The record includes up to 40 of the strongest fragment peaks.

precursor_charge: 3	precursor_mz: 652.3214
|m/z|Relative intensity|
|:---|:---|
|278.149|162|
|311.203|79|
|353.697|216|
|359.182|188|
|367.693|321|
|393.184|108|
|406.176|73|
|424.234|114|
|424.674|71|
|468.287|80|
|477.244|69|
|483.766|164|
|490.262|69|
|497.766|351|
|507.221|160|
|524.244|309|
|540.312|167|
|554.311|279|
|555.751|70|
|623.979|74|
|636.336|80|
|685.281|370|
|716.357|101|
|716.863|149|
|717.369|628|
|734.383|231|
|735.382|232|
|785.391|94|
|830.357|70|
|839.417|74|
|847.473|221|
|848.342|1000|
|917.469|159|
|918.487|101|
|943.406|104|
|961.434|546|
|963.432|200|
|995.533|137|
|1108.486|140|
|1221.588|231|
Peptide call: KEEHPILFLYYEDMK - almost certain
Mods: none; Chemical formula: C92H135N19O26S; Theoretical neutral mass: 1953.9546 Da; Precursor error: -6.3 ppm; Intensity explained: 74%; Observed mass: 1953.942 Da; Residues whose order the peaks leave open: K1-H4, P5-I6, M14-K15
Annotation: y6 848.342, b11²⁺ 717.369, y7 961.434, y5 685.281, b8²⁺ 497.766, b6²⁺ 367.693, b4 524.244, b9²⁺ 554.311, y9 1221.588, b6 734.383, b7 847.473, b6-NH3²⁺ 359.182, y2 278.149, b4-NH3 507.221, y11²⁺ isotope 716.863, y8 1108.486, b7²⁺ 424.234, y3 393.184, y7-H2O 943.406, y11²⁺ 716.357, b13²⁺ 839.417, y6²⁺ 424.674, internal EHPI 477.244

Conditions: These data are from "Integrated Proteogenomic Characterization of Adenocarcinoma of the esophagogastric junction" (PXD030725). Material from Homo sapiens was analysed. Sample conditions: material: esophagogastric junction tissue. The sample was digested using trypsin. Spectra from autoflex.